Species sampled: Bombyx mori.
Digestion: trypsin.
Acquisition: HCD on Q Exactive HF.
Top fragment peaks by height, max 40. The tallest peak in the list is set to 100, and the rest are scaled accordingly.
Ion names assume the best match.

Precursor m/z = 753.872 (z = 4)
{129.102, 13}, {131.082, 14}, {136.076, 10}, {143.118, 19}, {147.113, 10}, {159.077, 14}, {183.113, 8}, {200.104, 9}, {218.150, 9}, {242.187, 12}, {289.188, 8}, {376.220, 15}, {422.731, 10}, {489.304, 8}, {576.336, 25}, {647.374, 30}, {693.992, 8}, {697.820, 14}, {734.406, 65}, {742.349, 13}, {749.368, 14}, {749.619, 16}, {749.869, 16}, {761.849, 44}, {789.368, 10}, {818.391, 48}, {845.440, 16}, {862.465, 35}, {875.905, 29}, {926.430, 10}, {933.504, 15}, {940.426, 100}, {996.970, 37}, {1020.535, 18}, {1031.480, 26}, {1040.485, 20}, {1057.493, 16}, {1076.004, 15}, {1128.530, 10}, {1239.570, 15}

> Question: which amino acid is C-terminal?
Lysine, symbol K.

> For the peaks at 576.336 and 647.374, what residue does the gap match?
The residue mass of alanine (A) is 71.037, which matches the gap of 71.038.

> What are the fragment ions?
y_1 147.113
y_2 218.150
y_3 289.188
y_4 376.220
y_5 489.304
y_6 576.336
y_7 647.374
y_8 734.406
y_9 862.465
y_10 933.504
y_11 1020.535
b_6 742.349
b_9 1057.493
b_10 1128.530
b_12^2 697.820
b_13^2 761.849
b_14^2 818.391
b_15^2 875.905
b_16^2 940.426
b_17^2 996.970
b_18^2 1040.485
b_18^3 693.992
b_19^2 1076.004
b_21^3 789.368
y_1-H2O 129.102
y_9-NH3 845.440
y_9-H2O^2 422.731
b_18-H2O^2 1031.480
p-H2O^4 749.368
p-NH3^4 749.619
SA-CO internal 131.082
SA internal 159.077
QA internal 200.104
p-NH3^4+i 749.869

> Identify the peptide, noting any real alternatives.
RQAEQELSDAHEQLN(deam)ELSAQSASLSAAK (confident, 98%)

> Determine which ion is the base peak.
The annotation at m/z 940.426 is b_16^2, which stands for the first 16 residues (RQAEQELSDAHEQLNE), charge 2+.

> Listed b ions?
b6, b9, b10, b12, b13, b14, b15, b16, b17, b18, b19 and b21.

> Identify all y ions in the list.
y1, y2, y3, y4, y5, y6, y7, y8, y9, y10 and y11.

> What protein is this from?
Myosin heavy chain, muscle (A0A8R2LWZ0), residues 1705 to 1732 (other genes whose proteins hold it: 26).